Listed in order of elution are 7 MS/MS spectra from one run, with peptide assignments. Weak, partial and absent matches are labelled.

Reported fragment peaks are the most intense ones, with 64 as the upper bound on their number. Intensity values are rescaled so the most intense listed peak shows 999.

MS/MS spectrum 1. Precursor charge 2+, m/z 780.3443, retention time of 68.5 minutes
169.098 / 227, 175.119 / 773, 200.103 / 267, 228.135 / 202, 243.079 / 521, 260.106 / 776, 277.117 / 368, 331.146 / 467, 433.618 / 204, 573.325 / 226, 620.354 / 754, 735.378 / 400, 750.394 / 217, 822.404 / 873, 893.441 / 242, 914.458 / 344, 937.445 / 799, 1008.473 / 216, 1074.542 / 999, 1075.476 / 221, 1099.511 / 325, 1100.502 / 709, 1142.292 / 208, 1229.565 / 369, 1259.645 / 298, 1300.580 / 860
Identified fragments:
175.119 y1+ +R
620.354 y5+
735.378 y6+ +N(+0.98)
822.404 y7+ +S
937.445 y8+ +D
1100.502 y9+ +Y
1300.580 y11+ +AE
260.106 b2+ +MQ
331.146 b3+ +A
243.079 b2-NH3+
200.103 QA internal
228.135 NI internal
Best hit: MQAEYDSN(+0.98)NIFAR
P(correct): 95%
Next best: none close
Mods: deamidation on N8
Precursor mass error: +1.2 ppm
Share of listed intensity explained: 62%
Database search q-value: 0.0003
Precursor neutral mass: 1558.674 Da
Residues whose order the peaks leave open: M1-Q2, N9-A12

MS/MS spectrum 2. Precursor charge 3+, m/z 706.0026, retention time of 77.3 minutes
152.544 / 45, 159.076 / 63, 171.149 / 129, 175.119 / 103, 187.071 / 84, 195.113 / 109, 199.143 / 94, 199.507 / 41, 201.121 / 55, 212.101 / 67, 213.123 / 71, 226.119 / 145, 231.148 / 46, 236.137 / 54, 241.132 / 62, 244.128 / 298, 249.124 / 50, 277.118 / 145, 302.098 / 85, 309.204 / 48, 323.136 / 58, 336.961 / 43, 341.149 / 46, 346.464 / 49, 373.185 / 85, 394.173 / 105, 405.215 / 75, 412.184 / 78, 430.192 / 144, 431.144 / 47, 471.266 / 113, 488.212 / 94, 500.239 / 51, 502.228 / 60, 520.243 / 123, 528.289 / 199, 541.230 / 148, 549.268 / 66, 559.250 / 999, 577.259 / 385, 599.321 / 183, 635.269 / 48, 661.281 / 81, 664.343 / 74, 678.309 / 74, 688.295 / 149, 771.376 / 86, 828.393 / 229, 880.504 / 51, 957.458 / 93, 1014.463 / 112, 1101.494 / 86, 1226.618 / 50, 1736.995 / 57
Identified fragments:
175.119 y1+ +R
471.266 y4+ +PAQ
236.137 y4++
528.289 y5+ +G
599.321 y6+ +A
771.376 y8+ +GD
828.393 y9+ +G
1014.463 y11+ +GE
1101.494 y12+ +S
199.143 b2+ +VV
171.149 a2+
226.119 AGP internal
244.128 GVS internal
Best hit: VVVN(+0.98)DLGVSMSGEGGDAGPAQR
P(correct): 90%
Next best: none close
Mods: deamidation on N4
Precursor mass error: -2.0 ppm
Share of listed intensity explained: 30%
Precursor neutral mass: 2114.986 Da
Residues whose order the peaks leave open: V3-M10, G12-E13, G15-D16, P19-Q21

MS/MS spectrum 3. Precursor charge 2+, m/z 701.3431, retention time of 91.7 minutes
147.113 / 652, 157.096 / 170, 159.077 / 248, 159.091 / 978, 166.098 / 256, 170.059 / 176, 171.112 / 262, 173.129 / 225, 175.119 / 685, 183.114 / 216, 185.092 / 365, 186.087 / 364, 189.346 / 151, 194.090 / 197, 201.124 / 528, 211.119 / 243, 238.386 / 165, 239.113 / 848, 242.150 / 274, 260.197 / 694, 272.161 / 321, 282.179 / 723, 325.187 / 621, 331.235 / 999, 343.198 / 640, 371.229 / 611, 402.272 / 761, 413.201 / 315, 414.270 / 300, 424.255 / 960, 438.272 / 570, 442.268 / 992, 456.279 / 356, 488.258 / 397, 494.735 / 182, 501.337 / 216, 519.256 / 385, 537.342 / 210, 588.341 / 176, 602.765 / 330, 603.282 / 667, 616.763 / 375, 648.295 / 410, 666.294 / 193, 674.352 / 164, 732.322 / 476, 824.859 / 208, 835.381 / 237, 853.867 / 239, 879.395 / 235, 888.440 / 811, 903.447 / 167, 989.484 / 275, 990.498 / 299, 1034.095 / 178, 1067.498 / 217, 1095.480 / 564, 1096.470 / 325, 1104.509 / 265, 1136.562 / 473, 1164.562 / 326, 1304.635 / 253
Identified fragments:
175.119 y1+ +R
888.440 y8+
989.484 y9+ +T
1104.509 y10+ +D
1304.635 y12+ +SL
185.092 b2+ +PS
413.201 b4+ +LD
157.096 a2+
Best hit: PSLDTPVC(+57.02)QASAR
P(correct): 90%
Next best: none close
Mods: carbamidomethylation on C8
Precursor mass error: -0.1 ppm
Share of listed intensity explained: 12%
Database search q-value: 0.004
Precursor neutral mass: 1400.672 Da
Residues whose order the peaks leave open: P6-A12

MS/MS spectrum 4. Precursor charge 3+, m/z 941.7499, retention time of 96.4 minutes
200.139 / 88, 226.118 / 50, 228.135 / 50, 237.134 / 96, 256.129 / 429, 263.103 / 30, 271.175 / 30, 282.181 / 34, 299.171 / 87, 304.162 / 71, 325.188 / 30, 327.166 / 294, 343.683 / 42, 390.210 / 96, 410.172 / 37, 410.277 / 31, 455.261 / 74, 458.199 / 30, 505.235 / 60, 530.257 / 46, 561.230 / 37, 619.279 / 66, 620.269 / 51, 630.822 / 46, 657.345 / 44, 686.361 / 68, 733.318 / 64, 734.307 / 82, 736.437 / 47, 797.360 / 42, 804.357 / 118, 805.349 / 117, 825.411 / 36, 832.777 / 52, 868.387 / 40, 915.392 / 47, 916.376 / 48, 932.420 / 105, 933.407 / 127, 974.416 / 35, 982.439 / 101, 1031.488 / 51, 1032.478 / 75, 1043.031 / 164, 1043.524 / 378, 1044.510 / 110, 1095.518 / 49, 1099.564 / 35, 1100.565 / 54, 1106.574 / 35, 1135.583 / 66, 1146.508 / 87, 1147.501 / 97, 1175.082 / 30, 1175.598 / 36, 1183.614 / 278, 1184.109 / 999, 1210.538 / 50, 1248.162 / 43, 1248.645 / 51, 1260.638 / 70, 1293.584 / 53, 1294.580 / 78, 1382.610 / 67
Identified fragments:
390.210 y3+ +TNR
505.235 y4+ +D
619.279 y5+ +N
733.318 y6+ +N
804.357 y7+ +A
932.420 y8+ +Q
1031.488 y9+ +V
1146.508 y10+ +D
1293.584 y11+ +F
237.134 b2+ +VH
797.360 b7+
868.387 b8+ +A
982.439 b9+ +N
1095.518 b10+ +L
1210.538 b11+ +D
1382.610 b13+ +N(+0.98)G
915.392 y8-NH3+
458.199 y8-NH3++
299.171 ANL internal
410.172 FFD internal
561.230 PFNSD internal
1147.501 y10+ isotope
1294.580 y11+ isotope
Best hit: VHPFNSDANLDN(+0.98)GFFDVQANNDTNR isolated at M+1
P(correct): 85%
Next best: none close
Mods: deamidation on N12
Share of listed intensity explained: 26%
Precursor neutral mass: 2822.228 Da (M+1 peak)
Residues whose order the peaks leave open: V1-H2, P3-D7, N12-G13, T23-R25

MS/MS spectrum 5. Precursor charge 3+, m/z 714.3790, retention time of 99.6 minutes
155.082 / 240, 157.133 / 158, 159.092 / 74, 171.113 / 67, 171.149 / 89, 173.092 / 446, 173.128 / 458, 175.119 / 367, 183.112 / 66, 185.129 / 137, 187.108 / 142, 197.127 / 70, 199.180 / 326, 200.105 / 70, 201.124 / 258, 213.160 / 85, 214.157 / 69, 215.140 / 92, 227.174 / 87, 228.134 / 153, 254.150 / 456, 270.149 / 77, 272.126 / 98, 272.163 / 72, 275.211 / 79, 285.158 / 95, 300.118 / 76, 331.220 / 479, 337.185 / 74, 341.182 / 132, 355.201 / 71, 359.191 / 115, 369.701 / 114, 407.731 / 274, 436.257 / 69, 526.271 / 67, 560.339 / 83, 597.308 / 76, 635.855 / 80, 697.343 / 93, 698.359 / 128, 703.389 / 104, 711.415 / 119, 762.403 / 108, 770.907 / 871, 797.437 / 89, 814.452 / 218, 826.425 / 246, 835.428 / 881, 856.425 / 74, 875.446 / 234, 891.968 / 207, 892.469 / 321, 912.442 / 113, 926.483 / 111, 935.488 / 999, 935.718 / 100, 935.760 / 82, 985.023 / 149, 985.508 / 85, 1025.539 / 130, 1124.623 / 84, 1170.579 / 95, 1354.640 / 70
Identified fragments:
175.119 y1+ +R
331.220 y2+ +R
814.452 y7+
407.731 y7++
770.907 y14++
835.428 y15++ +E
891.968 y16++ +L
935.488 y17++ +S
985.023 y18++ +V
173.092 b2+ +AT
272.163 b3+ +V
359.191 b4+ +S
526.271 y4-NH3+
597.308 y5-NH3+
698.359 y6-NH3+
912.442 y8-NH3+
1025.539 y9-NH3+
762.403 y14-NH3++
826.425 y15-H2O++
926.483 y17-H2O++
155.082 b2-H2O+
254.150 b3-H2O+
341.182 b4-H2O+
173.128 TV-CO internal
183.112 TV-H2O internal
187.108 VS internal
201.124 TV internal
213.160 VL internal
228.134 VQ internal
272.126 N(+0.98)GV internal
285.158 GVQ internal
892.469 y16++ isotope
Best hit: ATVSLEN(+0.98)GVQVLDVTAPDRR
P(correct): 75%
Next best: ATVSLENGVQ(+0.98)VLDVTAPDRR [5%]
Precursor neutral mass: 2140.115 Da

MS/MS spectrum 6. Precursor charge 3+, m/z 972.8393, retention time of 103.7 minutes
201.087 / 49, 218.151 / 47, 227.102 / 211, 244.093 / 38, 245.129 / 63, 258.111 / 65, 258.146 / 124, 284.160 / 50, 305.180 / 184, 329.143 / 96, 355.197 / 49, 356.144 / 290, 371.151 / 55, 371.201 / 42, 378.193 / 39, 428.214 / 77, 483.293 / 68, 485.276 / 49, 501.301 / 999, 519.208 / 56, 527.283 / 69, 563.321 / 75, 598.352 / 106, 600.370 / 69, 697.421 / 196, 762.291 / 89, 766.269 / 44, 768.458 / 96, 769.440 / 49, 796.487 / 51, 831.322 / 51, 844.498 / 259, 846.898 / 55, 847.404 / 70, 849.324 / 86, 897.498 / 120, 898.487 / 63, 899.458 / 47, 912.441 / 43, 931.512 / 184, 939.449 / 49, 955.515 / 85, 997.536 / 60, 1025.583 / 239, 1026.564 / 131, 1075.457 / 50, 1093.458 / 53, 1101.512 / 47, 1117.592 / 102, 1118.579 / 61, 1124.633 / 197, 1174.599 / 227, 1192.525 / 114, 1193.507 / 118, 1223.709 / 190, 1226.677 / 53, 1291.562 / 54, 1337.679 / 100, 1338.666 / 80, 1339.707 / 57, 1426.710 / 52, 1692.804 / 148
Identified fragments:
218.151 y2+ +AK
305.180 y3+ +S
501.301 y5+ +PV
600.370 y6+ +V
844.498 y8+ +PF
931.512 y9+ +S
1117.592 y11+ +GE
1174.599 y12+ +G
1337.679 y13+ +Y
1692.804 y16+ +PEE
846.898 y16++
485.276 b4+
598.352 b5+ +L
697.421 b6+ +V
768.458 b7+ +A
897.498 b8+ +E
1124.633 b10+ +QV
1223.709 b11+ +V
483.293 y5-H2O+
1101.512 y21-NH3++
201.087 AE internal
227.102 PE internal
244.093 GGE internal
245.129 PF internal
258.146 VSA internal
284.160 PVS internal
329.143 AEQ internal
355.197 PVSA internal
356.144 PEE internal
428.214 VAEQ internal
519.208 PEEY internal
847.404 y16++ isotope
Best hit: VKQELVAEQVVPEEYGGESPFVPVSAK isolated at M+1
P(correct): 99%
Next best: none close
Mods: none
Share of listed intensity explained: 68%
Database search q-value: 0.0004
Precursor neutral mass: 2915.496 Da (M+1 peak)
Residues whose order the peaks leave open: V1-E4, Q9-V10, P12-E14, G17-E18, P20-F21, P23-V24, A26-K27

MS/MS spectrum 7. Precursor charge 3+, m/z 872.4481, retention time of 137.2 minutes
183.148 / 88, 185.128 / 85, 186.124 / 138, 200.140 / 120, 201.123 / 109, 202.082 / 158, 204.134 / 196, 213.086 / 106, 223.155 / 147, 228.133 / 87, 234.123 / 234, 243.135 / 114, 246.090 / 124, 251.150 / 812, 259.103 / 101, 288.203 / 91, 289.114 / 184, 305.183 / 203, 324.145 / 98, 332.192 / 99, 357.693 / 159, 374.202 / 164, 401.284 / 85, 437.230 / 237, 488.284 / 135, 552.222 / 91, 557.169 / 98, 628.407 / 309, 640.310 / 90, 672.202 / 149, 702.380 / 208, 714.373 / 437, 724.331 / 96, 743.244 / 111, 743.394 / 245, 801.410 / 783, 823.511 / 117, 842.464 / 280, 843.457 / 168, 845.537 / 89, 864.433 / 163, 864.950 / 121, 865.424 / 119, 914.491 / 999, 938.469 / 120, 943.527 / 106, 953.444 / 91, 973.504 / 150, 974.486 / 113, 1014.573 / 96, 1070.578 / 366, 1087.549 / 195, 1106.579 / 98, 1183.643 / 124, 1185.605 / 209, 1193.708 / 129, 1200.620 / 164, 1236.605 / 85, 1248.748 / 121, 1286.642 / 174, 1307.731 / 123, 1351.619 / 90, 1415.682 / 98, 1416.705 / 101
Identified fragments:
288.203 y2+ +IR
488.284 y4+ +EA
714.373 y6+ +PE
357.693 y6++
801.410 y7+ +S
914.491 y8+ +I
1070.578 y10+ +GV
1185.605 y11+ +D
1286.642 y12+ +T
1415.682 y13+ +E
743.394 b6+
842.464 b7+ +V
973.504 b8+ +M
1087.549 b9+ +N
1200.620 b10+ +I
Best hit: TDLDK(+57.02)LVMNIETDGVISPEEAIR
P(correct): 60%
Next best: (+57.02)-TDLDKLVMNIETDGVISPEEAIR [5%]
Precursor neutral mass: 2614.322 Da

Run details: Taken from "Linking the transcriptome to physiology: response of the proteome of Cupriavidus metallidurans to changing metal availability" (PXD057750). Source organism: Cupriavidus metallidurans CH34. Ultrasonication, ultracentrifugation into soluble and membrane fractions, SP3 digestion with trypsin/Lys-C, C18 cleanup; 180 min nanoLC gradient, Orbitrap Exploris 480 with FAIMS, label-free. Sample details: medium: Tris-buffered mineral salt medium with sodium gluconate. The digest was prepared with trypsin. MS/MS on Orbitrap Exploris 480, fragmentation by HCD.